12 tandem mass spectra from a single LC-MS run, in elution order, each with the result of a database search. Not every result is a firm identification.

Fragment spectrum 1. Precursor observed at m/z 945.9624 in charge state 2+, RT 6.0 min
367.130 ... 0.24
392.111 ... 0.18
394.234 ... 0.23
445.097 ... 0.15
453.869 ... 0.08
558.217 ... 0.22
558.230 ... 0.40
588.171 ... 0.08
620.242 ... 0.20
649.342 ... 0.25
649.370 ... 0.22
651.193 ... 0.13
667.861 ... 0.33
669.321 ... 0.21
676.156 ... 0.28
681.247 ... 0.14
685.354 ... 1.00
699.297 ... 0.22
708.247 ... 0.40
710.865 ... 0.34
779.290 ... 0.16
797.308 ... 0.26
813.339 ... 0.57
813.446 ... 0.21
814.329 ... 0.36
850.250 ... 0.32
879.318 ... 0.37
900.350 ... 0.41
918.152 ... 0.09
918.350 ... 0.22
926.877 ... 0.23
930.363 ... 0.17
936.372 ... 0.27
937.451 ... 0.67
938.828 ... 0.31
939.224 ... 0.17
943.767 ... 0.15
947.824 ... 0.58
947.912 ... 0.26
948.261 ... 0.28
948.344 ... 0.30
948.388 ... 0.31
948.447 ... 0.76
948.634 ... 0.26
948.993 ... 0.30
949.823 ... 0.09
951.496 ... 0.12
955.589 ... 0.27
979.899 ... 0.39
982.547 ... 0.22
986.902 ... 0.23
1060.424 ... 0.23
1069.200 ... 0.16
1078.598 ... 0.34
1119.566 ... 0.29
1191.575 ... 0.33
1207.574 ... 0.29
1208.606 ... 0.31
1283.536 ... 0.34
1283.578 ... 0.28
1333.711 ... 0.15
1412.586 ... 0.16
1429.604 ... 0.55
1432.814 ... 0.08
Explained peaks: 685.354: y6, 813.446: y7, 1078.598: y10, 1333.711: y13, 710.865: y14(2+), 558.230: b5, 813.339: b8, 937.451: p-NH3(2+)
Candidates:
* NNNQSPSAPPAKPPSTQR - low, 55%

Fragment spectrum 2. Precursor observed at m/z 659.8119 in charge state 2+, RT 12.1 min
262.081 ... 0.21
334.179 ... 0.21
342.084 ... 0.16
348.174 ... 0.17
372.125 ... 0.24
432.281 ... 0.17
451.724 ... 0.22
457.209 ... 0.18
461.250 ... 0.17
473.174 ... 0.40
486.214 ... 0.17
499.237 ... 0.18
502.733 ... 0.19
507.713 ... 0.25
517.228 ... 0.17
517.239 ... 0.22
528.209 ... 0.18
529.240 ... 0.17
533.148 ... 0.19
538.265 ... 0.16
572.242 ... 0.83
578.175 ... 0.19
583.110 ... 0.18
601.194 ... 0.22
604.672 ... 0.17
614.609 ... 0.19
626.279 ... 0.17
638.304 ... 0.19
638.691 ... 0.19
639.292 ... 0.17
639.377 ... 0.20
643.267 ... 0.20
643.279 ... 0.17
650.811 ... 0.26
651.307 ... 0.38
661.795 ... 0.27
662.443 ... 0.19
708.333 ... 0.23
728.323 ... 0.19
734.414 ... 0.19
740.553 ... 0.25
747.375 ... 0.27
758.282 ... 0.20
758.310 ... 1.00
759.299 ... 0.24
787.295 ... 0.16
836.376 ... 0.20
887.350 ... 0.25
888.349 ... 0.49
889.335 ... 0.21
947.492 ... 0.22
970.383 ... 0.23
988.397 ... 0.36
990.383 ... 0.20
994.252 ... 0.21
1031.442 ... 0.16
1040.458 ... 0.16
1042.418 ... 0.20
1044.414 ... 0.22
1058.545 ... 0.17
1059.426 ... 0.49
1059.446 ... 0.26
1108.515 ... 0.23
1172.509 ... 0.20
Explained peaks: -
Candidates: unknown

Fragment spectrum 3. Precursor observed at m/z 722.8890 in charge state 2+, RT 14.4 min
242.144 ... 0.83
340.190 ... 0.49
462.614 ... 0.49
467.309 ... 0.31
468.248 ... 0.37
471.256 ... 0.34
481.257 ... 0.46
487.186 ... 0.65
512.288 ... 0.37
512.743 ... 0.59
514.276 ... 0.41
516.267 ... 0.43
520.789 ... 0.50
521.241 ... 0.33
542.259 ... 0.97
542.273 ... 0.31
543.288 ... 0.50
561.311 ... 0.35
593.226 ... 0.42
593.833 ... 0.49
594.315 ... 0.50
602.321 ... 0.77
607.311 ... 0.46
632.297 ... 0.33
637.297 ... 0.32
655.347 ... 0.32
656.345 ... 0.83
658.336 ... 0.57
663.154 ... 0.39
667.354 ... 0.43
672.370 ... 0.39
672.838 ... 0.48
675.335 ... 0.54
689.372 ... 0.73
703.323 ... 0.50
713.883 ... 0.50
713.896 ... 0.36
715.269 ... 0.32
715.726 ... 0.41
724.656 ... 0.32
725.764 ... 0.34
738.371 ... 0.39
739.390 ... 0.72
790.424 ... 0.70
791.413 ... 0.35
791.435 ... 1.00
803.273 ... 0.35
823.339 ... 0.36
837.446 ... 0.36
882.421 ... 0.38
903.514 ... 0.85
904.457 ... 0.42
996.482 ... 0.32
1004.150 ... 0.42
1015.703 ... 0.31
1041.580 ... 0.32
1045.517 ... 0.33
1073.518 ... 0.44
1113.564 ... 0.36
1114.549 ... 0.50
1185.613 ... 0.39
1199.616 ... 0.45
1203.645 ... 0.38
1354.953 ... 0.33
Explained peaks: 790.424: y7, 903.514: y8, 520.789: y9(2+), 1203.645: y10, 602.321: y10(2+), 242.144: b2, 542.273: b4, 655.347: b5, 1113.564: b9, 672.370: y6-NH3, 512.288: y9-NH3(2+), 1185.613: y10-H2O, 738.371: b6-H2O, 514.276: a4, 713.896: p-H2O(2+)
Candidates:
* IQYHLTQQTKGK - medium, 80%

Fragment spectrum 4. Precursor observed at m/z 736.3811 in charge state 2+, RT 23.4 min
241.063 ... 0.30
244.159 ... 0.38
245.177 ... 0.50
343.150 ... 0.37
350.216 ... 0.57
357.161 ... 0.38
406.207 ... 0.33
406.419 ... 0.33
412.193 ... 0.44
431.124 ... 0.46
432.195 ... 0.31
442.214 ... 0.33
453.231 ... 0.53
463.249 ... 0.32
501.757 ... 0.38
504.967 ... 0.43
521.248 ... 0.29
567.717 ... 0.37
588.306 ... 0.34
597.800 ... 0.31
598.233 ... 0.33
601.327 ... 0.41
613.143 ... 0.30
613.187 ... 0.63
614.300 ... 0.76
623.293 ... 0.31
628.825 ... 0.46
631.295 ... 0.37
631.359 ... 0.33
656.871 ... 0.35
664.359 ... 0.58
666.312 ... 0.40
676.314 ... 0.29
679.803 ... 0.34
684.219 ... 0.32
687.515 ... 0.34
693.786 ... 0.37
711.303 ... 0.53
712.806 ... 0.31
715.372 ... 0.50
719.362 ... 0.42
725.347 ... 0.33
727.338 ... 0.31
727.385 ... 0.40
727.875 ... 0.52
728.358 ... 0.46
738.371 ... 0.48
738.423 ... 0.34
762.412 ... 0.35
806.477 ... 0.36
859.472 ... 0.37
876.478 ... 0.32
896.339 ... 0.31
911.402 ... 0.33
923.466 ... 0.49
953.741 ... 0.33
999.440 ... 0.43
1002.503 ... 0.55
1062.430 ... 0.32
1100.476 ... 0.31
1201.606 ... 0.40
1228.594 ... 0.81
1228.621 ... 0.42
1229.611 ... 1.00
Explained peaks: 664.359: y6, 614.300: b5, 453.231: b8(2+), 1002.503: b9, 501.757: b9(2+), 1228.594: b11
Candidates:
* C(+57.02)PVTRPPPPPEPK - fairly high, 85%
Formula: C66H106N18O18S
Matched intensity: 14%

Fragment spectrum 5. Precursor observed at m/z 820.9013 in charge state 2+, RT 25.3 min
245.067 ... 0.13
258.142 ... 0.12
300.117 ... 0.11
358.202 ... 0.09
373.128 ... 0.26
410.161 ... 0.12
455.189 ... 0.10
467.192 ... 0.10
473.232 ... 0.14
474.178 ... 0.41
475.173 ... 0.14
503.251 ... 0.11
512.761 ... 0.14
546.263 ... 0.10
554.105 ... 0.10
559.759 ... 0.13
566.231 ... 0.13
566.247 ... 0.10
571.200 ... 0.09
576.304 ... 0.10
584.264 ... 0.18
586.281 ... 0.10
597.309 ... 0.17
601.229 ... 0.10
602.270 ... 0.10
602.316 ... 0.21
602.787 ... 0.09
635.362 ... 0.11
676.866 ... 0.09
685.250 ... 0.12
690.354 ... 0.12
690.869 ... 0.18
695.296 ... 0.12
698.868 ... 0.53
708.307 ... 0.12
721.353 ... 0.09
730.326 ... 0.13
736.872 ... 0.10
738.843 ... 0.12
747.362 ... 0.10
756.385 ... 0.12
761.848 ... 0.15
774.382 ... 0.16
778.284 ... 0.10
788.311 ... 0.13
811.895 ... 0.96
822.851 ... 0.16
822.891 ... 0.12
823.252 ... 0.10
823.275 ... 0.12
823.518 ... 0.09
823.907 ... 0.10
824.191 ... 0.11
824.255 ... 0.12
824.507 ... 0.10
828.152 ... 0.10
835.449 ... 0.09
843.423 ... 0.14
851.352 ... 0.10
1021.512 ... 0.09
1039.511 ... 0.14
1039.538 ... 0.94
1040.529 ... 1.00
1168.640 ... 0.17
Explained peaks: 730.326: y5, 843.423: y6, 1039.538: y8, 698.868: y11(2+), 756.385: y12(2+), 373.128: b3, 474.178: b4, 602.270: b5, 1040.529: b9, 258.142: y2-NH3, 1021.512: y8-H2O, 690.354: y11-NH3(2+), 584.264: b5-H2O, 738.843: b12-H2O(2+), 811.895: p-H2O(2+), 358.202: internal-QTK, 455.189: internal-YYQ, 473.232: internal-DQTK, 602.316: internal-PVLEY
Candidates:
* EDQTKPVLEYYQK - high, 99%
Formula: C74H113N17O25
Matched intensity: 52%

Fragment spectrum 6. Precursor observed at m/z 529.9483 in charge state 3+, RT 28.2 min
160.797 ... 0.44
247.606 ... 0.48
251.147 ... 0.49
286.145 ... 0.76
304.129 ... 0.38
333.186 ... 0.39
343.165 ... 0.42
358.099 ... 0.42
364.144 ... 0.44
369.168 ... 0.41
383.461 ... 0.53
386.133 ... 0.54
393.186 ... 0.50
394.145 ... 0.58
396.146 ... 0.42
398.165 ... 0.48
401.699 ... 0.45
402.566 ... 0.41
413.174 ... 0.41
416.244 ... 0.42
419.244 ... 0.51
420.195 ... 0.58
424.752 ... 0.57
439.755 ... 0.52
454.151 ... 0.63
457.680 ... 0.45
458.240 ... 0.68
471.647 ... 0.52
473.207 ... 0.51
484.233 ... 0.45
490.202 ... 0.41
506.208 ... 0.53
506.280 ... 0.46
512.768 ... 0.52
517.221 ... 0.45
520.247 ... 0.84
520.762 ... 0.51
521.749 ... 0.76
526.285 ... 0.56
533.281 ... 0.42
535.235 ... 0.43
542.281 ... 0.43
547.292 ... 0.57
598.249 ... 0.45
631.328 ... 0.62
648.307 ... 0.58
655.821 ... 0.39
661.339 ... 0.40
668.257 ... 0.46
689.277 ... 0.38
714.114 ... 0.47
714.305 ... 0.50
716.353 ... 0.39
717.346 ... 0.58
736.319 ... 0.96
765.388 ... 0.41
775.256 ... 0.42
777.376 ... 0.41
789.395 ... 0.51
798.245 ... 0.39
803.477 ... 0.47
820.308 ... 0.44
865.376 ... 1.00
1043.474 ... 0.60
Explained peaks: -
Candidates: none found

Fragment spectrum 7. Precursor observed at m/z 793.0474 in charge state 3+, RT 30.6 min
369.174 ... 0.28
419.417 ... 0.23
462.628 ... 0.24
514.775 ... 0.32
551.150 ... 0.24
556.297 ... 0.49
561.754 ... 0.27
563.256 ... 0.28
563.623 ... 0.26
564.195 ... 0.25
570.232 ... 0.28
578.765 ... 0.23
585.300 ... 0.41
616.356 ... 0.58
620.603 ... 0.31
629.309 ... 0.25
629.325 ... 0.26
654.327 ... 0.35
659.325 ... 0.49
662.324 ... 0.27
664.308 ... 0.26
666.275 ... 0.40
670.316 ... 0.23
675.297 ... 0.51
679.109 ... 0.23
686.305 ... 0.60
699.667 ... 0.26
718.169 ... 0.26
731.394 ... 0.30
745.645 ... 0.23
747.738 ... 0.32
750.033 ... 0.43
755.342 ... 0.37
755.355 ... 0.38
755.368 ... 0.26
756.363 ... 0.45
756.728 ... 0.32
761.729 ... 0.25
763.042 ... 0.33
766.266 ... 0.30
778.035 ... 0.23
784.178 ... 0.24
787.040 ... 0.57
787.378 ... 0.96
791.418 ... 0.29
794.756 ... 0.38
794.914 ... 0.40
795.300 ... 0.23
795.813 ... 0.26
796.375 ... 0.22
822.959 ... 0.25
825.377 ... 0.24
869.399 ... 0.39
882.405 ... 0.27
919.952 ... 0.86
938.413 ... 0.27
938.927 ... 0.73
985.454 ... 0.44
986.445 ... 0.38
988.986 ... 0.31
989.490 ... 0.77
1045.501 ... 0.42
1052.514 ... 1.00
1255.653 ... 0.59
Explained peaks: 616.356: y5, 556.297: y10(2+), 1255.653: y12, 919.952: y17(2+), 659.325: y18(3+), 1052.514: y19(2+), 755.355: y20(3+), 686.305: b5, 985.454: b8, 561.754: b9(2+), 938.413: b17(2+), 675.297: b12-H2O(2+), 986.445: b18-NH3(2+), 787.040: p-H2O(3+), 787.378: p-NH3(3+)
Candidates:
* LC(+57.02)QHFEAVHSGTPVTN(-17.03)NLLEK - very low, 30%
* LC(+57.02)QHFEAVHSGTPVTNN(-17.03)LLEK - very low, 5%

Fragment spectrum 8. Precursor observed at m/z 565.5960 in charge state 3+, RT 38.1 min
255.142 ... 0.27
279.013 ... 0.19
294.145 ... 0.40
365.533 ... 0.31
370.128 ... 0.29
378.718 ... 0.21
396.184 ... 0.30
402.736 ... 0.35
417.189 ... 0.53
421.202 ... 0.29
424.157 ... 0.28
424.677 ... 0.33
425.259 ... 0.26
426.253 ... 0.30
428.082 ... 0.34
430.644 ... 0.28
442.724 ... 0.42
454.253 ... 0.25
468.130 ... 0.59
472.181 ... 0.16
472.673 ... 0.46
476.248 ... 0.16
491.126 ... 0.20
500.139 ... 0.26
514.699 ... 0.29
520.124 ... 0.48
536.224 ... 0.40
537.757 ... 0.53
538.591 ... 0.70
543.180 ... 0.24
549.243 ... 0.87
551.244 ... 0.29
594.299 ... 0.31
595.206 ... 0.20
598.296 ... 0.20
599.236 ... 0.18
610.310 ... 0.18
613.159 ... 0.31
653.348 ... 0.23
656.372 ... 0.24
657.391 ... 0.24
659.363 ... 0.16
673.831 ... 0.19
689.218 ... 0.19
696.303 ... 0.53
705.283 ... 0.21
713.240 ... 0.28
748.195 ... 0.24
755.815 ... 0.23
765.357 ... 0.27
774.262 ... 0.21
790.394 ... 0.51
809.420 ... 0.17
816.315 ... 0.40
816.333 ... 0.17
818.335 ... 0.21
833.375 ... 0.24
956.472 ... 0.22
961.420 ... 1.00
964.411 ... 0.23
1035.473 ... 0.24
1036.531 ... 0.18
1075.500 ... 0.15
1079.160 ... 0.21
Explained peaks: 549.243: y4, 696.303: y5, 833.375: y6, 417.189: y6(2+), 961.420: y8, 537.757: y9(2+), 594.299: y10(2+), 816.333: y6-NH3
Candidates:
* YADTGLLGAHFVC(+57.02)DR - fairly high, 85%
Formula: C74H111N21O23S
Matched intensity: 21%

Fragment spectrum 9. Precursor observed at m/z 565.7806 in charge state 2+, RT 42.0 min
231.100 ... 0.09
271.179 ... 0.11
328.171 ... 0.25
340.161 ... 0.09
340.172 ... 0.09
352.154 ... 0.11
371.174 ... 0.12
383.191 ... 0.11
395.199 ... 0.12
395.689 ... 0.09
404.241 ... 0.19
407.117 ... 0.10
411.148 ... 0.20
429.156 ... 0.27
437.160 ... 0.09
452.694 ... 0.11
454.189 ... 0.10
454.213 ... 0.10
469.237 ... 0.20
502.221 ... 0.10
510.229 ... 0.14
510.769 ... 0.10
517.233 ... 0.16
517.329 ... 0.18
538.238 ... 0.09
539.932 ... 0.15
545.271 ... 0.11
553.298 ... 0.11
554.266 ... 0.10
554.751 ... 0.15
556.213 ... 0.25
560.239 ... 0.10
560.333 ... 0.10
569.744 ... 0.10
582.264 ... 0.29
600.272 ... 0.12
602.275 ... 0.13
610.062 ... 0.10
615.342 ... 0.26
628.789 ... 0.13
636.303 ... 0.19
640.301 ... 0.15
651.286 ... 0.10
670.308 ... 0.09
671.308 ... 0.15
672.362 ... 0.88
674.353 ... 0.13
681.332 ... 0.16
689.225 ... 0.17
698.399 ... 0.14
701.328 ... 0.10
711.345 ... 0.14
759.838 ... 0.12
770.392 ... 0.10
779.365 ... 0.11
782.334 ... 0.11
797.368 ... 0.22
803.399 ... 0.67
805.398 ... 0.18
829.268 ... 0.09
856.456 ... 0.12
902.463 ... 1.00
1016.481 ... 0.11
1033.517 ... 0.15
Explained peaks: 404.241: y4, 615.342: y6, 672.362: y7, 803.399: y8, 902.463: y9, 1033.517: y10, 328.171: b3, 1016.481: y10-NH3, 469.237: internal-PNTVG
Candidates:
* PMVMGPNTVGK - high, 99%
Formula: C48H83N13O14S2
Matched intensity: 34%

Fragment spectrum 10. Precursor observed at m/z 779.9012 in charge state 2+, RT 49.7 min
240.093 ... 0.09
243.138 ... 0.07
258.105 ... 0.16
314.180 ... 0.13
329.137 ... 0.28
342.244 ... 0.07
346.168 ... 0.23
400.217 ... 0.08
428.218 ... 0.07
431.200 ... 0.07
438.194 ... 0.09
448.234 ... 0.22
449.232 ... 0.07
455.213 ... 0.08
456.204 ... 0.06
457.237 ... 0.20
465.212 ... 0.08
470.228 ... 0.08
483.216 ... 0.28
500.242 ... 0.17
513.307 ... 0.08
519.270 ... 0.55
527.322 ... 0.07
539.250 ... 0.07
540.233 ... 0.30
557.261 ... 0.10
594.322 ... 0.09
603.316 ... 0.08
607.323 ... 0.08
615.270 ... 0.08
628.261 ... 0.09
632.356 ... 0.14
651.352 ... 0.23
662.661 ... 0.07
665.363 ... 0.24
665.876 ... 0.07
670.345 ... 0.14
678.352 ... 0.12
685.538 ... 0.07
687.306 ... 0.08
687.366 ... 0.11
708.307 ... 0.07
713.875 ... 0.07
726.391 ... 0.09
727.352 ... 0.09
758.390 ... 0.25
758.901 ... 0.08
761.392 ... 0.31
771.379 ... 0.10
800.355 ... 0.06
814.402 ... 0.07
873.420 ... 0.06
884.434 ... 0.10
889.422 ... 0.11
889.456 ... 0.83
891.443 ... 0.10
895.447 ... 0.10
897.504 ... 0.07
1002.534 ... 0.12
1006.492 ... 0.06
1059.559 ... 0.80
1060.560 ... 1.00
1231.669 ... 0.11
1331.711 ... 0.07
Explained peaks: 448.234: y4, 519.270: y5, 632.356: y6, 761.392: y7, 889.456: y8, 1002.534: y9, 1059.559: y10, 651.352: y12(2+), 258.105: b3, 329.137: b4, 500.242: b5, 557.261: b6, 670.345: b7, 607.323: y11-NH3(2+), 678.352: y13-NH3(2+), 713.875: y14-NH3(2+), 240.093: b3-H2O, 483.216: b5-NH3, 539.250: b6-H2O, 540.233: b6-NH3, 455.213: b9-H2O(2+), 771.379: p-NH3(2+), 314.180: internal-AAK(+43.01), 1060.560: y10 iso1
Candidates:
* DAAAK(+43.01)GIQEIADSVK - medium, 70%
* DAAAK(+43.01)GLQEIADSVK - very low, 15%

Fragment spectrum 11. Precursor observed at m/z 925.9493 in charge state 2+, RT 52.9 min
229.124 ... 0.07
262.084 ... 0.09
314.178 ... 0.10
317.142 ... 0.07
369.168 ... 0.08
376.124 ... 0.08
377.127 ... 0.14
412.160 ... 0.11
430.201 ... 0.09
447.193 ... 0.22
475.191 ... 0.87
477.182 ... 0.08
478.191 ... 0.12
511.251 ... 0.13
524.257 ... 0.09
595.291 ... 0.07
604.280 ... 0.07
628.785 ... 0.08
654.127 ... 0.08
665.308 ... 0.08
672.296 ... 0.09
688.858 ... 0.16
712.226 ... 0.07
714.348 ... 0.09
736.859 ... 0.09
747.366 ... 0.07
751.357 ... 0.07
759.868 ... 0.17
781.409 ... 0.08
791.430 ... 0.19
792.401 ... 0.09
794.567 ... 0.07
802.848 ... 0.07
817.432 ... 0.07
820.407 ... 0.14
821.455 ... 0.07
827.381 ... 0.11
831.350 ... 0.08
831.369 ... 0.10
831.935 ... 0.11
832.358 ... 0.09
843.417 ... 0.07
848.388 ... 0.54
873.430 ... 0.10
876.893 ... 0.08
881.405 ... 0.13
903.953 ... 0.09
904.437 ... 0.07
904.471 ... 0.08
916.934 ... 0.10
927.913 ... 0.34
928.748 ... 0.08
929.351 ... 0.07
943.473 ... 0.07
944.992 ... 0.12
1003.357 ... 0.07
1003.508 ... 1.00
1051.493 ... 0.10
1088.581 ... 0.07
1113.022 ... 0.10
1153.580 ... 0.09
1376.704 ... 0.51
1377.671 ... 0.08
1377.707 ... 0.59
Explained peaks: 791.430: y7, 1003.508: y9, 1376.704: y12, 688.858: y12(2+), 262.084: b2, 376.124: b3, 475.191: b4, 848.388: b7, 831.369: b7-NH3, 916.934: p-H2O(2+), 1377.707: y12 iso1
Candidates:
* TC(+57.02)NVPYIPN(+0.98)GVYSPLR - low, 55%

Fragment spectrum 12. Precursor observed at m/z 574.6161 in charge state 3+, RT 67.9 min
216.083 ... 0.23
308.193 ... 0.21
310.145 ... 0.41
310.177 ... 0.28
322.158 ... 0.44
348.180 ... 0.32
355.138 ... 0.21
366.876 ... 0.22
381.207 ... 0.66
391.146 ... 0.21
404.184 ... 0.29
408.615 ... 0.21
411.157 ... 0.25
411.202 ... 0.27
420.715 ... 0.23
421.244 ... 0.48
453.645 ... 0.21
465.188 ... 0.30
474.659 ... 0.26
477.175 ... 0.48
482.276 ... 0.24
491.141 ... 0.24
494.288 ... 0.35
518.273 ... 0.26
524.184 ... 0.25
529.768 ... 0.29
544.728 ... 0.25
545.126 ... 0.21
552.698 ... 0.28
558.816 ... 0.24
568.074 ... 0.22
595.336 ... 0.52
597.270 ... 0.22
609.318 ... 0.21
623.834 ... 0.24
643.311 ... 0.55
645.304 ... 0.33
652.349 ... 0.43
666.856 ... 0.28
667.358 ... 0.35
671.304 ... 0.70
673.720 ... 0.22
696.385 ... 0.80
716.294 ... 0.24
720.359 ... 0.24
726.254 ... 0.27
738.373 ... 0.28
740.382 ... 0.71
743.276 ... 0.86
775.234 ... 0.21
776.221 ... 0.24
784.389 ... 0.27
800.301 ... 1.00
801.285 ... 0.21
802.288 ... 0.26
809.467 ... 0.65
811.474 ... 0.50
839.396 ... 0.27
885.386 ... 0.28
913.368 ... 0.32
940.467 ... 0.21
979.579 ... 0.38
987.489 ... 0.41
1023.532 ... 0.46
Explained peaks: 310.177: y2, 381.207: y3, 494.288: y4, 595.336: y5, 696.385: y6, 809.467: y7, 979.579: y9, 558.816: y10(2+), 666.856: y12(2+), 740.382: y13(2+), 477.175: b4, 743.276: b6, 800.301: b7, 913.368: b8, 885.386: a8, 411.157: internal-SEHG, 667.358: y12(2+) iso1
Candidates:
* C(+39.99)VFSEHGLLTTIAYK - medium, 75%

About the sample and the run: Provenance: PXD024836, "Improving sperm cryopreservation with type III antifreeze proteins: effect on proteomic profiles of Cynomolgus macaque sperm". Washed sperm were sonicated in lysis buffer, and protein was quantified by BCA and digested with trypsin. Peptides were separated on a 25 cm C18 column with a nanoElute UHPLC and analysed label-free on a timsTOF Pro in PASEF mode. Recorded for this sample: organism: Macaca fascicularis; material: sperm. Digestion protease: trypsin. Instrument: timsTOF Pro.